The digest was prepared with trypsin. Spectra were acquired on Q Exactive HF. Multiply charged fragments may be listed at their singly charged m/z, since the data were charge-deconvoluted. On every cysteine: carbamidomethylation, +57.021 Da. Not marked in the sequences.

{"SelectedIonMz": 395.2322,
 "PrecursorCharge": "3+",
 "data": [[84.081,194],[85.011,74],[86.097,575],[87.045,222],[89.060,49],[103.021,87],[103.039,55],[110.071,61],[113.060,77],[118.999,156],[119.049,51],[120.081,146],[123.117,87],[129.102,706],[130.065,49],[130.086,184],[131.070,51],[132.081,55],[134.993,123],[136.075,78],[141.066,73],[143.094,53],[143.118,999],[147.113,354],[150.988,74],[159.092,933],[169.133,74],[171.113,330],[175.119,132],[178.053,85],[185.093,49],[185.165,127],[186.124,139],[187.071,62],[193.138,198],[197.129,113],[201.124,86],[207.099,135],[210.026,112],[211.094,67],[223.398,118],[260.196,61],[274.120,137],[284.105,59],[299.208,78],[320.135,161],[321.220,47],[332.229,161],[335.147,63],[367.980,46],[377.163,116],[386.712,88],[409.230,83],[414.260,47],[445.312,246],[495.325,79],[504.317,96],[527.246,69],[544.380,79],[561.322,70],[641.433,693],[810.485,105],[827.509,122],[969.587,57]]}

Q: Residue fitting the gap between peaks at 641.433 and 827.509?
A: The observed gap, 186.076, agrees with the residue mass of tryptophan (W), 186.079.

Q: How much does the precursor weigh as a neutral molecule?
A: From (m/z − 1.00728) × 3 we get 1182.675 Da.

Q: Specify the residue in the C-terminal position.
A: Lysine [K].

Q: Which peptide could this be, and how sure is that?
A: AVADWPVLGKK (confidence 0.99)

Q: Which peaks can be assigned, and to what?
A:
- y1, 147.113
- y3, 332.229
- y4, 445.312
- y5, 544.380
- y6, 641.433
- y6^2+, 321.220
- y7, 827.509
- y7^2+, 414.260
- b2, 171.113
- y1-H2O, 129.102
- y1-NH3, 130.086
- y7-NH3, 810.485
- a2, 143.118
- PV-CO internal, 169.133
- GK internal, 186.124
- AD internal, 187.071
- PV internal, 197.129
- LGK internal, 299.208
- PVLGK internal, 495.325
- imm K-NH3, 84.081
- imm L/I, 86.097
- imm W, 159.092

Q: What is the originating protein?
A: Isoleucine--tRNA ligase, cytoplasmic (ILS1, P09436, Saccharomyces cerevisiae), residues 896 to 906.

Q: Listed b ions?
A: b2.

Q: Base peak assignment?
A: It is a2 at m/z 143.118: the first 2 residues (AV), charge 1+, minus CO.

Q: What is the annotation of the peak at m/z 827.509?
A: Ion y7 is the peak at m/z 827.509: the last 7 residues (WPVLGKK), charge 1+.